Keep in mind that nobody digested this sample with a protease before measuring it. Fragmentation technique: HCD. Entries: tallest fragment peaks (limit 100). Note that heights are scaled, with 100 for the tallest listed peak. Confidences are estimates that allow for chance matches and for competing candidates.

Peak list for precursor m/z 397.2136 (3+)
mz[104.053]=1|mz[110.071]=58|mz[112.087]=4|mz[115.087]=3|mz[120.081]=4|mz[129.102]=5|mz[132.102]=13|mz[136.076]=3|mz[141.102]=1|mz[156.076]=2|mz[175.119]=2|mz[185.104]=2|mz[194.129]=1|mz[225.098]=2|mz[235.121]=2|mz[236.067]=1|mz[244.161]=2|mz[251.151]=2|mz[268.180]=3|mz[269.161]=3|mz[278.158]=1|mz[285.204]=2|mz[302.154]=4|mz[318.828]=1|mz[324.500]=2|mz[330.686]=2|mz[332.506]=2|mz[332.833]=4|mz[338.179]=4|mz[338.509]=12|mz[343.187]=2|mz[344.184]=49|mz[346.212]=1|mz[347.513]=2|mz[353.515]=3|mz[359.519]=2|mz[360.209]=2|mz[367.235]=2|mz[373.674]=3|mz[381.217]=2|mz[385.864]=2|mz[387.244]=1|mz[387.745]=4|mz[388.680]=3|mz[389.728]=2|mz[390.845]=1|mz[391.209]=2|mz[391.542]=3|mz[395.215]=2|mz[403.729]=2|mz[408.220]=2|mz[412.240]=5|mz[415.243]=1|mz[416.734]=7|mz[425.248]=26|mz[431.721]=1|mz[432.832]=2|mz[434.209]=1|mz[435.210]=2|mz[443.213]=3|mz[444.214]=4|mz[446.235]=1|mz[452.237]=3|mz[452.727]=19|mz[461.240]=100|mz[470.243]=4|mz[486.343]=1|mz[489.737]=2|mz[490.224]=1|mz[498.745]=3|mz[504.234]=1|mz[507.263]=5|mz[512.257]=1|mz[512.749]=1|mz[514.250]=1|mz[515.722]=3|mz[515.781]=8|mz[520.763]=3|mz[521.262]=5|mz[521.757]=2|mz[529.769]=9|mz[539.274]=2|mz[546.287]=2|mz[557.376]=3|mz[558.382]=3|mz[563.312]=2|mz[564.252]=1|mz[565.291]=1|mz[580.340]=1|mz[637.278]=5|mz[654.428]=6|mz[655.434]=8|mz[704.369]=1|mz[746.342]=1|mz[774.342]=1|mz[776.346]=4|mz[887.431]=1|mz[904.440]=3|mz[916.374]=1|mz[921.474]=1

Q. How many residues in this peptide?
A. The peptide is 9 residues long.

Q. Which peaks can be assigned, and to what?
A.
Imm-M: 104.053
Imm-H: 110.071
Imm-R-NH3: 112.087
Imm-F: 120.081
y1: 132.102
y2-H2O: 251.151
b2-NH3: 268.180
y2: 269.161
b2: 285.204
b5 2+: 360.209
p-H2O 3+: 391.209
p-NH3 3+: 391.542
b6-NH3 2+: 395.215
b6 2+: 403.729
b3-NH3: 415.243
y7-H2O 2+: 444.214
b7-H2O 2+: 452.237
b7-NH3 2+: 452.727
b7 2+: 461.240
b8-H2O 2+: 520.763
b8-NH3 2+: 521.262
b8 2+: 529.769
b4-NH3: 546.287
b4: 563.312
b7-NH3: 904.440
b7: 921.474

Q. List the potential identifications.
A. KRFMRSDHL (very high)

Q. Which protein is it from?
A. Transcription factor Sp3 (SP3, Q02447), residues 688 to 696 (other genes whose proteins hold it: 8).

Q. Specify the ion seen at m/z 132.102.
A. The signal at m/z 132.102 corresponds to y1, namely the last residue (L), charge 1+.

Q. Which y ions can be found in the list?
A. y1 and y2.